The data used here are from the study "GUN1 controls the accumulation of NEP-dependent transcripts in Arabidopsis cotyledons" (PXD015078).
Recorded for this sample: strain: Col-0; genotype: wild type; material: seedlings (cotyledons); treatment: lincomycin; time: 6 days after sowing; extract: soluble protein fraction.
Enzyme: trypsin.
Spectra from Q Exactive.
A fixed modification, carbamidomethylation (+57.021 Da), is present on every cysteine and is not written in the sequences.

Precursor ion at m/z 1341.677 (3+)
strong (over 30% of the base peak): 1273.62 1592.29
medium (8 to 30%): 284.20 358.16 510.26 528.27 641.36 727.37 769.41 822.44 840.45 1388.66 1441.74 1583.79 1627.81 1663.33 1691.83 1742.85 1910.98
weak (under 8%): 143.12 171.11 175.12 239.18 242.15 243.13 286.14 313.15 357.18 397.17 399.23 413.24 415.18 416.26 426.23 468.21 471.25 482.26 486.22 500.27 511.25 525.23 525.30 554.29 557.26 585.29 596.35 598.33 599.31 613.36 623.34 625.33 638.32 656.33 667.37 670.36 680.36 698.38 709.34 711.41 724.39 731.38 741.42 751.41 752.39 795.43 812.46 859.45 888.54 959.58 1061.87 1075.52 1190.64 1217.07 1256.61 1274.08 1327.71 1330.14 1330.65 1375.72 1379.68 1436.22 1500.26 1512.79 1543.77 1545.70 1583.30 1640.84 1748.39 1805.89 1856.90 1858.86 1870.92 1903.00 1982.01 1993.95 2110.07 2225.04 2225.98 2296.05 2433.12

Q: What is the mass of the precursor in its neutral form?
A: In daltons, 4022.009, from (m/z − 1.00728) × 3.

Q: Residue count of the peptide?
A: Number of residues: 38.

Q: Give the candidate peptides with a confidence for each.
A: GLLEDLGAAPSGAIVLLHACAHNPTGVDPTSEQWEQIR
Reliability: confident, 99%

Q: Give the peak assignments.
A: 175.12 y1, 416.26 y3, 731.38 y5, 859.45 y6, 1075.52 y8, 1273.62 y10, 1388.66 y11, 1742.85 y15, 1856.90 y16, 1993.95 y17, 2296.05 y20, 2433.12 y21, 1217.07 y21 2+, 1330.14 y23 2+, 1379.68 y24 2+, 1436.22 y25 2+, 1500.26 y27 2+, 1543.77 y28 2+, 1592.29 y29 2+, 1627.81 y30 2+, 1663.33 y31 2+, 1691.83 y32 2+, 1748.39 y33 2+, 1805.89 y34 2+, 171.11 b2, 284.20 b3, 413.24 b4, 528.27 b5, 641.36 b6, 698.38 b7, 769.41 b8, 840.45 b9, 1375.72 b28 2+, 1256.61 y10-NH3, 1583.30 y29-H2O 2+, 1583.79 y29-NH3 2+, 510.26 b5-H2O, 623.34 b6-H2O, 680.36 b7-H2O, 751.41 b8-H2O, 822.44 b9-H2O, 143.12 a2, 500.27 a5, 613.36 a6, 741.42 a8, 812.46 a9, 242.15 int. QI, 243.13 int. LE, 286.14 int. DLG, 313.15 int. NPT, 357.18 int. DLGA, 358.16 int. LED, 415.18 int. EDLG, 471.25 int. LLED, 525.30 int. PSGAIV, 1330.65 y23 2+ 13C

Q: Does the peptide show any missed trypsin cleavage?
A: No, none.